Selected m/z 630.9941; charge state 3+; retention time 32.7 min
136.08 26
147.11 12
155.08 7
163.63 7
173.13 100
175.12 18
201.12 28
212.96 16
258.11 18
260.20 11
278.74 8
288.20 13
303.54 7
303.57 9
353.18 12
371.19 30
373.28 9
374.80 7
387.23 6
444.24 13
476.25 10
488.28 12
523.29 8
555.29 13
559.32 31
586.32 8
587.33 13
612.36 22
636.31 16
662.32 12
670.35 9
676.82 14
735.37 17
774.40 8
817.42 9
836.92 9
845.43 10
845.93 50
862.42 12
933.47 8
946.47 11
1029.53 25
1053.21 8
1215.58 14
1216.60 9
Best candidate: TVGPIAHGEPSASQAAELR - 0.99
Calculated mass: 1889.9595 Da
Share of listed intensity explained: 48%
Cleavages seen: 10 of 18
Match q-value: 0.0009
Taxon: Bos taurus
Observed mass: 1889.960 Da
Cleavage: one end was not made by the enzyme
Residues whose order the peaks leave open: T1-V2, P4-A6, G8-E9, P10-A12, S13-Q14, A16-E17
Labelled peaks:
int GP: 155.08
a2: 173.13
y1: 175.12
b2: 201.12
y2: 288.20
y4: 488.28
y5: 559.32
y6-NH3: 670.35
y13²⁺: 676.82
y7: 774.40
y16²⁺: 817.42
y17-H2O²⁺: 836.92
y17²⁺: 845.93
y10: 1029.53
y12: 1215.58

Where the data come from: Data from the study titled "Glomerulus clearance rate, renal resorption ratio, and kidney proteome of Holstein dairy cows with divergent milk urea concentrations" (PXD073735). Species: Bos taurus. Conditions of this sample: strain: German Holstein; material: kidney cortex and medulla; medium: total mixed ration, 15% crude protein. Enzymatic digestion was performed using trypsin. Run on Q Exactive HF.